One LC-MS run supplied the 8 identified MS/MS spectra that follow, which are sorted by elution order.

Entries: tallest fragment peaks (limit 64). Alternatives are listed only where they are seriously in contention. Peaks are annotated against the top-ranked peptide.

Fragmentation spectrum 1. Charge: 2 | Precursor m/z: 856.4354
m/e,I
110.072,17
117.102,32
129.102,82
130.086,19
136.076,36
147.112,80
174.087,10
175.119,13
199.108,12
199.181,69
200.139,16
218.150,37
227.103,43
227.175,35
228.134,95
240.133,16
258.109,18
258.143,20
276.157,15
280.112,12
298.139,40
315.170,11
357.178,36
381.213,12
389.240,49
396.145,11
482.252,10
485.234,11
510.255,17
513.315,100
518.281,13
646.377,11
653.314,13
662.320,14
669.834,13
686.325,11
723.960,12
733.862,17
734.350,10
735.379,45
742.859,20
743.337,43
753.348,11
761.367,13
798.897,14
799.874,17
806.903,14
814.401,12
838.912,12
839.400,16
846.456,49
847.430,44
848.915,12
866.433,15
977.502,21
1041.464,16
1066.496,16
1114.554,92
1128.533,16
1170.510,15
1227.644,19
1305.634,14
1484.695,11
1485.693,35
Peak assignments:
228.134 b2
1114.554 y9
129.102 y1-H2O
147.112 y1
389.240 y3
846.456 y7
735.379 b6
847.430 precursor-H2O++
357.178 b3
977.502 y8
258.143 y2-H2O
130.086 y1-NH3
1227.644 y10
258.109 internal QE
733.862 y12-H2O++
110.072 imm(H)
1066.496 b9
200.139 a2
276.157 y2
662.320 b11++
806.903 y13++
1305.634 b11-H2O
669.834 y11-NH3++
518.281 y4
653.314 b11-H2O++
485.234 b4
646.377 y5
Call: VQEQLHMAEKELEK
Estimated probability: 99%
Protein's organism: Homo sapiens | Observed mass: 1710.856 Da | Order not fixed by the main ion series: A8-E9

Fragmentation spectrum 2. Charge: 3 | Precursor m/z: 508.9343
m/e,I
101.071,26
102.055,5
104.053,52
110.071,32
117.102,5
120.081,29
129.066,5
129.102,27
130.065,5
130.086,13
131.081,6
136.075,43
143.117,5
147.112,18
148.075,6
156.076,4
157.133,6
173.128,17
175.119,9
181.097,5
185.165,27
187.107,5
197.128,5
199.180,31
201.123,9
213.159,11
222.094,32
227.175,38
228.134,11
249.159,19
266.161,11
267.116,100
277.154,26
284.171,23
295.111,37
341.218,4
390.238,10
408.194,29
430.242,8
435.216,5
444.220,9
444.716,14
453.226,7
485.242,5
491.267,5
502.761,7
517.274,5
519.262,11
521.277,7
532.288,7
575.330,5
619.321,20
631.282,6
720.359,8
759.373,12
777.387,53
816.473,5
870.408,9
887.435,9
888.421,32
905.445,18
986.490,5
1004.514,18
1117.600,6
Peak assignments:
267.116 a2
777.387 y7
104.053 imm(M)
136.075 imm(Y)
227.175 internal LL
295.111 b2
888.421 y8-NH3
110.071 imm(H)
199.180 internal LL-CO
120.081 imm(F)
408.194 b3
185.165 internal LV-CO
129.102 y1-H2O
101.071 imm(Q)
277.154 internal YL
284.171 y2
619.321 y5
249.159 internal YL-CO
1004.514 y9
905.445 y8
147.112 y1
444.716 y8-NH3++
130.086 y1-NH3
759.373 y7-H2O
228.134 internal VQ
266.161 y2-H2O
213.159 internal LV
390.238 internal YLL
887.435 y8-H2O
444.220 y8-H2O++
720.359 y6
532.288 y4
521.277 b4
453.226 y8++
502.761 y9++
1117.600 y10
341.218 internal LVQ
Call: MYLLVQGTSTFHK
Estimated probability: 99%
Protein's organism: Homo sapiens | Observed mass: 1523.781 Da | Order not fixed by the main ion series: M1-Y2, T10-F11

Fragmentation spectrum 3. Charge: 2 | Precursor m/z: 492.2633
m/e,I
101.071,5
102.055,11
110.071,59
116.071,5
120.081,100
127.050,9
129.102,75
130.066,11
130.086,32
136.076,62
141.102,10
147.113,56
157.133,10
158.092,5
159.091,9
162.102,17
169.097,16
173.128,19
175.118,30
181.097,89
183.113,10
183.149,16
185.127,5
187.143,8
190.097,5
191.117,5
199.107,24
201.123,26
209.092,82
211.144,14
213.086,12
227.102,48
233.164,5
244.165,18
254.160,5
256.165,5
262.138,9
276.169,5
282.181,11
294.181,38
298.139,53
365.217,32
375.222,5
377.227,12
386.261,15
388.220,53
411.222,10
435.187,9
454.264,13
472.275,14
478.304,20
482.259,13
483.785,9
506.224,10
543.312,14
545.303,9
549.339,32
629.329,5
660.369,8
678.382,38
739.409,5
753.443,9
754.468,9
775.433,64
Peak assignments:
120.081 imm(F)
181.097 a2
209.092 b2
129.102 y1-H2O
775.433 y7
147.113 y1
298.139 internal PEA
388.220 y7++
227.102 internal PE
294.181 y2
678.382 y6
549.339 y5
130.086 y1-NH3
365.217 y3
199.107 internal PE-CO
478.304 y4
482.259 internal PEALA
102.055 imm(E)
506.224 b5
157.133 internal AL-CO
411.222 internal PEAL
435.187 b4
660.369 y6-H2O
256.165 internal ALA
101.071 imm(Q)
185.127 internal AL
629.329 internal PEALAF
276.169 y2-H2O
Call: (-17.03)-QPPEALAFK
Estimated probability: 99%
Protein's organism: Homo sapiens | Observed mass: 982.512 Da | Order not fixed by the main ion series: Q1-P2

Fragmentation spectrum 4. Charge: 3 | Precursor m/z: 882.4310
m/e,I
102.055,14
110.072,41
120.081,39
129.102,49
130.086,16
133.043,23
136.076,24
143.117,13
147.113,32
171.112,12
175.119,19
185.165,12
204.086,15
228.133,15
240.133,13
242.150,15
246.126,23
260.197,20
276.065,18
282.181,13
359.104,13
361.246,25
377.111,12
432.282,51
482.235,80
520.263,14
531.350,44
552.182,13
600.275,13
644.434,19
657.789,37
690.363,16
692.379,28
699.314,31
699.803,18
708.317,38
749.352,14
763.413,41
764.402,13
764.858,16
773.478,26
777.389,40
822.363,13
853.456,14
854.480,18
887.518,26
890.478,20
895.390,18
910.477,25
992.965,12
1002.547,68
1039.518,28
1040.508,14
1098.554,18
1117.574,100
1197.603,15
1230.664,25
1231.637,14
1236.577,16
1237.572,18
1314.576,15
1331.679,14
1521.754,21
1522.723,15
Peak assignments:
1117.574 y10
482.235 b4
1002.547 y9
432.282 y4
129.102 y1-H2O
531.350 y5
110.072 imm(H)
763.413 b7
120.081 imm(F)
708.317 b12++
657.789 b11++
147.113 y1
699.314 b12-H2O++
1039.518 b9
692.379 b6
773.478 y7
887.518 y8
361.246 y3
1230.664 y11
910.477 b8
133.043 imm(C(cam))
260.197 y2
644.434 y6
699.803 b12-NH3++
276.065 internal C(+57.02)D
764.858 b13++
130.086 y1-NH3
1314.576 b11
520.263 b9++
102.055 imm(E)
359.104 internal C(+57.02)DT-H2O
282.181 internal PLA
600.275 b10++
822.363 b14++
143.117 internal VA-CO
240.133 b2-H2O
171.112 internal VA
377.111 internal C(+57.02)DT
Call: KESHPLAFEC(+57.02)DTLDN(+0.98)NEIVATIK
Estimated probability: 90%
Not ruled out: KESHPLAFEC(+57.02)DTLDNN(+0.98)EIVATIK - 10%
The site of the modification is ambiguous.
Protein's organism: Homo sapiens | Observed mass: 2644.271 Da | Order not fixed by the main ion series: K1-H4, P5-L6

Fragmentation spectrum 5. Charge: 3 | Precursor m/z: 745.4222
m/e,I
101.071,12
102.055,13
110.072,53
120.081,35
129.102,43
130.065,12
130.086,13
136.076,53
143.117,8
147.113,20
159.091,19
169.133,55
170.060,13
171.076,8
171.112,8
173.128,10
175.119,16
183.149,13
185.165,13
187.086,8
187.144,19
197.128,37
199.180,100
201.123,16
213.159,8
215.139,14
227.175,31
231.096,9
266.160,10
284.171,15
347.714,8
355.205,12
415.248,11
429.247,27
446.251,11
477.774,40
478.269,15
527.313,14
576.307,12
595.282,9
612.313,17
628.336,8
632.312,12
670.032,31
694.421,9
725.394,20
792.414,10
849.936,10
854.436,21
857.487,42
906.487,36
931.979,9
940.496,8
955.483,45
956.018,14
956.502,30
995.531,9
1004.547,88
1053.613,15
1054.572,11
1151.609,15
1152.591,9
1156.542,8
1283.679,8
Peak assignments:
199.180 a2
1004.547 y17++
169.133 internal PV-CO
136.076 imm(Y)
110.072 imm(H)
955.483 y8
129.102 y1-H2O
197.128 internal PV
906.487 y15++
670.032 y17+++
227.175 b2
854.436 y7
725.394 y6
147.113 y1
612.313 y5
201.123 internal VT
1151.609 y10
284.171 y2
956.018 y16++
130.086 y1-NH3
185.165 internal VL-CO
102.055 imm(E)
576.307 y10++
355.205 y3
101.071 imm(Q)
173.128 internal VT-CO
849.936 y14++
266.160 y2-H2O
595.282 y5-NH3
694.421 internal PVLDRI
231.096 internal TE
213.159 internal VL
Call: LLPVLDRIYPVTEIQEAHK
Estimated probability: 99%
Protein's organism: Homo sapiens | Observed mass: 2233.245 Da | Order not fixed by the main ion series: D6-Y9, P10-V11, Q15-E16

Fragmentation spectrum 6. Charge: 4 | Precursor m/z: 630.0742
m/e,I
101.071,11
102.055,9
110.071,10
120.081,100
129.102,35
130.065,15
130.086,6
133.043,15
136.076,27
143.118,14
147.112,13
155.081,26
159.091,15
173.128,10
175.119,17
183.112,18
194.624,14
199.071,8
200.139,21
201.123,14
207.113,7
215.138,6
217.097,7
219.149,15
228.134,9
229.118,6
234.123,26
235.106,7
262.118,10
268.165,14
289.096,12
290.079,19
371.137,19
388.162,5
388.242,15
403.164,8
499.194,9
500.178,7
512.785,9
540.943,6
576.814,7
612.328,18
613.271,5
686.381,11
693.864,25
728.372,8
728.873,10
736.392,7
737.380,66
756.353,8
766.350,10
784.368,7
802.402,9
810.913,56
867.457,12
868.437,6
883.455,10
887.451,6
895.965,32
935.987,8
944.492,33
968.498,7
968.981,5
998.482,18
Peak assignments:
120.081 imm(F)
737.380 y13++
810.913 y14++
944.492 y17++
895.965 y16++
136.076 imm(Y)
155.081 internal PG
693.864 y12++
200.139 a2
371.137 b3-NH3
290.079 internal C(+57.02)Q(+0.98)
612.328 y11++
183.112 internal SI-H2O
175.119 y1
133.043 imm(C(cam))
388.242 y3
201.123 internal SI
268.165 internal LPG
194.624 y3++
867.457 y15++
101.071 a1
110.071 imm(H)
728.873 y13-NH3++
173.128 internal SI-CO
766.350 b7-H2O
499.194 b4-H2O
802.402 y14-NH3++
228.134 b2
512.785 y9++
403.164 internal C(+57.02)Q(+0.98)L
935.987 y17-NH3++
728.372 y13-H2O++
784.368 b7
576.814 y10++
500.178 b4-NH3
207.113 internal FS-CO
217.097 internal FS-H2O
235.106 internal FS
540.943 y14+++
229.118 internal ID
130.086 y3+++
887.451 y16-NH3++
388.162 b3
Call: QVC(+57.02)Q(+0.98)LPGLFSYAQHIASIDGRR
Estimated probability: 90%
Not ruled out: QVC(+57.02)QLPGLFSYAQHIASIDGRR with an M+1 precursor - 5%
A deamidated peptide is hard to tell from a heavier isotope of the unmodified one.
Protein's organism: Homo sapiens | Observed mass: 2516.268 Da | Order not fixed by the main ion series: Q1-V2, Q4-L5, H14-D19, G20-R21

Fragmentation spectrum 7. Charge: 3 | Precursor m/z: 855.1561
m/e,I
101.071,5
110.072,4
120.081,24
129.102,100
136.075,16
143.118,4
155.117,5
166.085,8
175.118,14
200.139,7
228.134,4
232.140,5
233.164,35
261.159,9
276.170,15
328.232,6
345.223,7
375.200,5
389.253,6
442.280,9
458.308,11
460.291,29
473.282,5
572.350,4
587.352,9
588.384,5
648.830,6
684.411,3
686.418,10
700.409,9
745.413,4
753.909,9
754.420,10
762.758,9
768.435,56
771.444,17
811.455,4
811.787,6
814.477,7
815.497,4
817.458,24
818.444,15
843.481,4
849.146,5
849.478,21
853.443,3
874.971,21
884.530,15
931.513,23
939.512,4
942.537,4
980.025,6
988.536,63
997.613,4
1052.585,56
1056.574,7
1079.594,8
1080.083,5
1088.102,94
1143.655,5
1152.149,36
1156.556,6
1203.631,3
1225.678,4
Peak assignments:
1088.102 y18++
988.536 y16++
768.435 y19+++
1052.585 y17++
1152.149 y19++
233.164 a2
460.291 b4
120.081 imm(F)
817.458 y20+++
931.513 y15++
849.478 precursor-NH3+++
874.971 y14++
276.170 internal FK
175.118 y1
458.308 y4
686.418 y6
442.280 b4-H2O
587.352 y5
261.159 b2
753.909 y12++
1079.594 y18-NH3++
200.139 internal KA
814.477 y7
345.223 y3
1056.574 y9
980.025 y16-NH3++
389.253 b3
328.232 internal KAK
849.146 precursor-H2O+++
588.384 b5
101.071 imm(Q)
232.140 y2
939.512 b15++
942.537 y8
811.455 b13++
1225.678 y20++
228.134 internal NL
684.411 b6-H2O
1203.631 y10
Call: LFKAKNLIERFFNQQVEILGR
Estimated probability: 99%
Protein's organism: Homo sapiens | Observed mass: 2562.446 Da | Order not fixed by the main ion series: I8-E9, R10-F11

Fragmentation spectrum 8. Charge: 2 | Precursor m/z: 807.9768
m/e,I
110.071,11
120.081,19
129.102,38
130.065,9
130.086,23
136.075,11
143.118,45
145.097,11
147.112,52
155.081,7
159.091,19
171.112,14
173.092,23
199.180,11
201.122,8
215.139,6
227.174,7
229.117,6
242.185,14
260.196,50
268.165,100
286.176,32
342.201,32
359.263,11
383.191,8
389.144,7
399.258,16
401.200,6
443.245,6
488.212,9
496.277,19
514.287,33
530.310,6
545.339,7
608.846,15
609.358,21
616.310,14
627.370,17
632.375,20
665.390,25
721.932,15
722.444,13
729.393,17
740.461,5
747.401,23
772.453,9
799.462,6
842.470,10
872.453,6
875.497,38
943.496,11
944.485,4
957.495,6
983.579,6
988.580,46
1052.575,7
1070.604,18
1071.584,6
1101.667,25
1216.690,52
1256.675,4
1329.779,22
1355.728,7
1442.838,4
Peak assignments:
268.165 b3-H2O
147.112 y1
1216.690 y10
260.196 y2
988.580 y8
875.497 y7
129.102 y1-H2O
514.287 b5
342.201 internal ILD
286.176 b3
1101.667 y9
665.390 y11++
130.086 y1-NH3
747.401 y6
173.092 b2
1329.779 y11
609.358 b6-H2O
632.375 y5
496.277 b5-H2O
159.091 imm(W)
1070.604 b10
729.393 y6-H2O
627.370 b6
399.258 b4
721.932 y12++
608.846 y10++
242.185 y2-H2O
722.444 b7-H2O
199.180 internal IL-CO
145.097 a2
359.263 y3
772.453 y13++
488.212 internal DSWV
201.122 internal LD-CO
227.174 internal IL
155.081 b2-H2O
389.144 internal DSW
545.339 y4
799.462 precursor-NH3++
443.245 internal TILD
229.117 internal LD
983.579 b9
215.139 internal TI
740.461 b7
1256.675 b11
Call: ATILDIIKDSWVLK
Estimated probability: 99%
Protein's organism: Homo sapiens | Observed mass: 1613.939 Da | Order not fixed by the main ion series: none

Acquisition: Derived from Homo sapiens. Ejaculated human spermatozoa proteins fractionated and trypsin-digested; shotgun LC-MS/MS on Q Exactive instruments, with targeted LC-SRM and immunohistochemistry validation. Proteolysis was carried out with trypsin. Fragmentation technique: HCD.